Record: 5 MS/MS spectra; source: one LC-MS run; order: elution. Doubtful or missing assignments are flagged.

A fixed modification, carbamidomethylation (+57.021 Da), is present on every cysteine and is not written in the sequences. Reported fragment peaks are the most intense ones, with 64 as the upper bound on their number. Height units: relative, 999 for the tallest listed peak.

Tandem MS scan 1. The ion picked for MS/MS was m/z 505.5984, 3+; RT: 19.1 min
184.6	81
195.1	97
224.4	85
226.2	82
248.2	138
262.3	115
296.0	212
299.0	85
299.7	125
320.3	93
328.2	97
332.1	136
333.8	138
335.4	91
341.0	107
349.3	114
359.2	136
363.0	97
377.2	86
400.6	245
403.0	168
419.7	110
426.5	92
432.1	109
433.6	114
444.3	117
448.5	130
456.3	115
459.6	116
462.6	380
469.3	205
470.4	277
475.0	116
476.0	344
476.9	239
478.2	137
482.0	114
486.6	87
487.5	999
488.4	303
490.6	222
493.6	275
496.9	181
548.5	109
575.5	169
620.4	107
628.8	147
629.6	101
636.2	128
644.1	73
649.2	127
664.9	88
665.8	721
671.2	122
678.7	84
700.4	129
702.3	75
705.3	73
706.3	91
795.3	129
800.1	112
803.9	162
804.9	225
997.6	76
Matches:
1. DALVHCRKVSSSR: weak
Fragment assignments: 490.6 = y8 2+ or b8 2+ | 332.1 = y6 2+ or y3-NH3 | 700.4 = y12 2+ | 671.2 = b12 2+ | 262.3 = y2 | 349.3 = y3 | 664.9 = y11 2+

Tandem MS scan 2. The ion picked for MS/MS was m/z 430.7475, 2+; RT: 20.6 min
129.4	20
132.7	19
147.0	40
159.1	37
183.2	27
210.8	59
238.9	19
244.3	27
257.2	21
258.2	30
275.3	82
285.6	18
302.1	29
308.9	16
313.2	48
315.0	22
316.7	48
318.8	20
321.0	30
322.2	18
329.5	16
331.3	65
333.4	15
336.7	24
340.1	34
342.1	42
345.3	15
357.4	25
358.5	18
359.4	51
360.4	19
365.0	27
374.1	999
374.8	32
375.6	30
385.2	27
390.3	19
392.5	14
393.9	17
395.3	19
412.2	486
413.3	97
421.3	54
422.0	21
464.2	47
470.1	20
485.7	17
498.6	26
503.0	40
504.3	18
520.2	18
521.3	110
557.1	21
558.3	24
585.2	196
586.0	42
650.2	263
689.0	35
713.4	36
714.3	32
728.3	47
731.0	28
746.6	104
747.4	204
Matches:
1. LIENDKK picked at isotope +1: weak
Fragment assignments: 374.1 = y6 2+ | 585.2 = b5 | 746.6 = y6 | 275.3 = y2 | 728.3 = y6-H2O | 586.0 = b5 isotope | 147.0 = y1 | 713.4 = b6 | 258.2 = y2-NH3 | 257.2 = y2-H2O

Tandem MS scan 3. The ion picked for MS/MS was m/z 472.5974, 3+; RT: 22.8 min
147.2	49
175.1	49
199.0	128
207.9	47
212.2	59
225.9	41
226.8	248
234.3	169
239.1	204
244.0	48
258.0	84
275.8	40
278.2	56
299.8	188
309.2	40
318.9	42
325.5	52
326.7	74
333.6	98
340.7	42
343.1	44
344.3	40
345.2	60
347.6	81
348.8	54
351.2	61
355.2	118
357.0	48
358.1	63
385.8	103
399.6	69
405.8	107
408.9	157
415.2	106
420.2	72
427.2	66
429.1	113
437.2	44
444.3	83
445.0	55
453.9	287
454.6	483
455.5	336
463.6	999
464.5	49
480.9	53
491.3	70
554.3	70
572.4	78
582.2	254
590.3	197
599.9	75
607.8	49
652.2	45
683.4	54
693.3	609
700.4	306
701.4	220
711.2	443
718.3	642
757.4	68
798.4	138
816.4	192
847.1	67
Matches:
1. NLKMLDAADIRR: weak
Fragment assignments: 582.2 = b5-H2O | 816.4 = y7 | 408.9 = y7 2+ | 798.4 = y7-H2O | 444.3 = y3 | 351.2 = y6 2+ | 175.1 = y1

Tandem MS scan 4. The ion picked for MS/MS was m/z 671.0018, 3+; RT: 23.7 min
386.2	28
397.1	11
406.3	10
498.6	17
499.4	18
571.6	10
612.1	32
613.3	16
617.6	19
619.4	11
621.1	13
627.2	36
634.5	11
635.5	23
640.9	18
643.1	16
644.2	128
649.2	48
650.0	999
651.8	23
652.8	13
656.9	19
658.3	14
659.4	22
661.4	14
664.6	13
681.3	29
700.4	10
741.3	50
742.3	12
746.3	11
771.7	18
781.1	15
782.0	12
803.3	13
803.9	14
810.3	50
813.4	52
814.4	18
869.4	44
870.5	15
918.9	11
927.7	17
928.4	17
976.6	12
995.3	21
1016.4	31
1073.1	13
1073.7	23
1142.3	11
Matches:
1. SAGYVSPFGEM(ox)VANDILPK: weak
Fragment assignments: 644.2 = b7-H2O | 869.4 = y8 | 612.1 = b12-H2O 2+ | 1016.4 = y9 | 681.3 = y6-H2O | 995.3 = b10 | 870.5 = y8 isotope

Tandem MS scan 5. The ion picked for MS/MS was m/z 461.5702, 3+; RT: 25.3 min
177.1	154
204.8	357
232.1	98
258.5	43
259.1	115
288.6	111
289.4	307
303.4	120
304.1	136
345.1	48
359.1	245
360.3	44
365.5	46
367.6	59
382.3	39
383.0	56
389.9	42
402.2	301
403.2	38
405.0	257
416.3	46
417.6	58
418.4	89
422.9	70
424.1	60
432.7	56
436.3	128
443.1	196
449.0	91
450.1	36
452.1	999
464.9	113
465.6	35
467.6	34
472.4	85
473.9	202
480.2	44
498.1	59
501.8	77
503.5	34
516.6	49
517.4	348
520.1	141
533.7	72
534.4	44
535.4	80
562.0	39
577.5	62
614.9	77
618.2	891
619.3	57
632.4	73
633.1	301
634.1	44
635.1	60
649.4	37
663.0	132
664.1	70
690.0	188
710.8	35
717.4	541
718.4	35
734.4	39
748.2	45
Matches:
1. M(ox)TVTVGDFLVER: weak
Fragment assignments: 618.2 = y11 2+ | 520.1 = a5 | 304.1 = y2 | 303.4 = b6 2+ | 449.0 = b4 | 418.4 = y7 2+ | 450.1 = b4 isotope | 467.6 = y8 2+

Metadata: Proteins were cut into peptides with trypsin. Acquired on LTQ Orbitrap with CID. Expect fragment mass errors of up to 0.5 m/z.